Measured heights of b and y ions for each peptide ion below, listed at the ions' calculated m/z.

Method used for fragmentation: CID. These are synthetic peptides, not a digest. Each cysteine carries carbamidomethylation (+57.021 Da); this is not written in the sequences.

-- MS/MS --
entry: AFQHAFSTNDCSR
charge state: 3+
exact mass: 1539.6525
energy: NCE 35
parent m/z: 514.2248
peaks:
219.1128	200 [b2],
262.1510	200 [y2],
326.1294	500 [y5++],
351.6715	600 [b6++],
376.6532	700 [y6++],
395.1876	300 [b7++],
420.1693	700 [y7++],
422.1816	800 [y3],
445.7114	200 [b8++],
493.7035	300 [y8++],
502.7329	9999 [b9++],
537.2086	1300 [y4],
555.2674	200 [b5],
560.2463	500 [b10++],
651.2515	1600 [y5],
661.7808	600 [y11++],
702.3358	900 [b6],
735.3149	200 [y12++],
752.2992	300 [y6],
789.3679	500 [b7],
839.3312	300 [y7],
890.4155	200 [b8]

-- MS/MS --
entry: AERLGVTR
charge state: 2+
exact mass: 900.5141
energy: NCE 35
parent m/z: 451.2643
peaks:
175.1190	2800 [y1],
201.0870	900 [b2],
216.6319	200 [y4++],
273.1739	1100 [y5++],
276.1666	800 [y2],
351.2245	9999 [y6++],
357.1881	1800 [b3],
364.2085	300 [b7++],
375.2350	600 [y3],
415.7458	500 [y7++],
432.2565	3899 [y4],
470.2722	300 [b4],
527.2936	900 [b5],
545.3406	4399 [y5],
626.3621	2300 [b6],
727.4097	1899 [b7]

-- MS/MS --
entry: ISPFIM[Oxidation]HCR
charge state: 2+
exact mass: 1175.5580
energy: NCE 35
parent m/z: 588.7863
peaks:
335.1496	200 [y2],
366.6676	100 [y5++],
440.2018	200 [y6++],
472.2085	300 [y3],
488.7282	9999 [y7++],
532.2442	1400 [y8++],
558.3286	200 [b5],
619.2439	400 [y4],
732.3280	400 [y5],
879.3964	100 [y6],
976.4492	500 [y7]

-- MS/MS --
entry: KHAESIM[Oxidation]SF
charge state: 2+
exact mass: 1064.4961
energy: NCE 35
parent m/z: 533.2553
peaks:
166.0863	1300 [y1],
253.1183	5800 [y2],
266.1612	1800 [b2],
337.1983	1999 [b3],
400.1537	3999 [y3],
407.1998	3100 [b7++],
450.7158	6201 [b8++],
466.2408	3701 [b4],
469.2078	200 [y8++],
513.2377	800 [y4],
553.2729	1000 [b5],
600.2698	1899 [y5],
666.3569	5297 [b6],
729.3124	1400 [y6],
800.3495	1999 [y7],
813.3923	9999 [b7],
900.4244	1200 [b8],
937.4084	400 [y8]